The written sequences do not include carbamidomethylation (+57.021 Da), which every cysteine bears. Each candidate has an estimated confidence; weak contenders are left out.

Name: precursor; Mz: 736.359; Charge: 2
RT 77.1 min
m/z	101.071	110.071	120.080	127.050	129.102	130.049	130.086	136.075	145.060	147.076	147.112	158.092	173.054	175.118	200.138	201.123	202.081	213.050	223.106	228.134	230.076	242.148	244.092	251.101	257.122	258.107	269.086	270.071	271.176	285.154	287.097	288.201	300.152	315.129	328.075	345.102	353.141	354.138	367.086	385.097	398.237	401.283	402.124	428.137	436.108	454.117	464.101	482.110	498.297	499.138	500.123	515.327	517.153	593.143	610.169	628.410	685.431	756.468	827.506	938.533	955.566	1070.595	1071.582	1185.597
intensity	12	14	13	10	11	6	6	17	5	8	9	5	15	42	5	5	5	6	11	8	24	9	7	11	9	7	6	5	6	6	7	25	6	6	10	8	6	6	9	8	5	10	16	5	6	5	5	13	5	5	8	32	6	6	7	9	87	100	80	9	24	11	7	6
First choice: GDNDDQAAGINILR
Confidence: 99%
Mods: none | Molecular formula: C59H98N20O24 | Share of listed intensity explained: 72% | Bonds covered: 12 of 13 | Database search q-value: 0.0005 | Measured neutral mass: 1470.703 Da | Residues the ladder does not order: G1-D2
Peak annotations:
Imm-Q: 101.071
a_2: 145.060
y_1-NH3: 158.092
b_2: 173.054
y_1: 175.118
internal IN-CO: 200.138
internal DN-CO: 202.081
internal IN: 228.134
internal DN: 230.076
internal AGI: 242.148
internal DQ: 244.092
b_3-H2O: 269.086
b_3-NH3: 270.071
y_2-NH3: 271.176
internal GIN: 285.154
b_3: 287.097
y_2: 288.201
internal DQA: 315.129
internal DND: 345.102
b_4-NH3: 385.097
internal GINI: 398.237
y_3: 401.283
b_4: 402.124
y_4-NH3: 498.297
b_5-H2O: 499.138
b_5-NH3: 500.123
y_4: 515.327
b_5: 517.153
y_5: 628.410
y_6: 685.431
y_7: 756.468
y_8: 827.506
y_9-NH3: 938.533
y_9: 955.566
y_10: 1070.595

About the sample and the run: Cleaved with trypsin. The mass spectrometer used was Q Exactive, with HCD as the fragmentation method.